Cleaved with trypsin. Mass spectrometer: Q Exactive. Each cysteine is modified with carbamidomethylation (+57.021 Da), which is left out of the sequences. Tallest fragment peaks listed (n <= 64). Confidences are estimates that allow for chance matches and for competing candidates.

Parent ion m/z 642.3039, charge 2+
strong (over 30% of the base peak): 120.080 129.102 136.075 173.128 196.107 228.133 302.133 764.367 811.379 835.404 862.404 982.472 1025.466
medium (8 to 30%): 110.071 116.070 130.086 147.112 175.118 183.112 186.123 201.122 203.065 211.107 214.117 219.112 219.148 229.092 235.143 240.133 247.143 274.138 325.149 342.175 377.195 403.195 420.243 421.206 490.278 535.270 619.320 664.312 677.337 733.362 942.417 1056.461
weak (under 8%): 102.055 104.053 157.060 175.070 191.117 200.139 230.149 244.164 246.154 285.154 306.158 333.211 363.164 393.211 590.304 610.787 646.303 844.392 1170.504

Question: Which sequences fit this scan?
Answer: SDVFASSCAIAR
Conf.: almost certain

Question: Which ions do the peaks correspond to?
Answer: 175.12 y1, 246.15 y2, 590.30 y5, 677.34 y6, 764.37 y7, 835.40 y8, 982.47 y9, 203.07 b2, 302.13 b3, 175.07 a2, 274.14 a3, 120.08 imm. F
Likely interfering peptide: LNNMFEDSSVK, 2+, precursor 642.30. Ions: 147.11 y1, 228.13 b2, 333.21 y3, 342.18 b3, 420.24 y4, 535.27 y5, 664.31 y6, 811.38 y7, 942.42 y8, 1056.46 y9, 1170.50 y10